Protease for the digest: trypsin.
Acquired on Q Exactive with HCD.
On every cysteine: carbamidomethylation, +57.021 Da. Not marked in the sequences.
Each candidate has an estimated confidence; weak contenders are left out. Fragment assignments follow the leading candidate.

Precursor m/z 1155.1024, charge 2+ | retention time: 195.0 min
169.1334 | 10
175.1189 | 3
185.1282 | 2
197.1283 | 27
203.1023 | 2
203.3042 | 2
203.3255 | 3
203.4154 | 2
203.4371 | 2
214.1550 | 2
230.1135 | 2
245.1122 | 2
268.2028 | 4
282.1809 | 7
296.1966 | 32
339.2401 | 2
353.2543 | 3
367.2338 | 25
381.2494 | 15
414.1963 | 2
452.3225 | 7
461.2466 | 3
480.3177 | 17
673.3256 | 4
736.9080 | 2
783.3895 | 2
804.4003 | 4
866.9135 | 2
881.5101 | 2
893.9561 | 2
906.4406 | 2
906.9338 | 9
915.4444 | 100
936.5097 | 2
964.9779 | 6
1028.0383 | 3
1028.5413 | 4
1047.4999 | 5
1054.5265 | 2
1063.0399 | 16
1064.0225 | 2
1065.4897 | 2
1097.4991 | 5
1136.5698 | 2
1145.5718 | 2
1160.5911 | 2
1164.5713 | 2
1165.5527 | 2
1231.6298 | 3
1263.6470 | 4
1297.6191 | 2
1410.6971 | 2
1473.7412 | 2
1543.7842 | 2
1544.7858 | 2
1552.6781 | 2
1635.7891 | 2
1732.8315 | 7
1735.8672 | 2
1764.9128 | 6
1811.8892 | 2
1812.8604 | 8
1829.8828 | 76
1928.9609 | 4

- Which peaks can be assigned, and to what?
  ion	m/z
y2+	230.11
y4+	414.20
y7+	804.40
y9+	1047.50
y10+	1160.59
y11+	1231.63
y15+	1635.79
y16+	1732.83
y16++	866.91
y17+	1829.88
y17++	915.44
y18+	1928.96
y18++	964.98
y20++	1063.04
b2+	185.13
b3+	282.18
b4+	381.25
b5+	480.32
y17-NH3+	1812.86
y17-H2O++	906.44
y17-NH3++	906.93
y20-NH3++	1054.53
a4+	353.25
a5+	452.32
internal-PV-CO	169.13
internal-PV	197.13
internal-PVV	296.20

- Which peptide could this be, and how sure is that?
  AIPVVPPSSTEALGWSFRPSPN
Confidence in the match: very strong, 99%

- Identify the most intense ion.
  m/z 915.4444 is due to y17++, that is, the last 17 residues (PPSSTEALGWSFRPSPN), charge 2+.

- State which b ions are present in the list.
  b2, b3, b4 and b5.

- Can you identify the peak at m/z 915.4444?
  Assignment for m/z 915.4444: y17++, i.e. the last 17 residues (PPSSTEALGWSFRPSPN), charge 2+.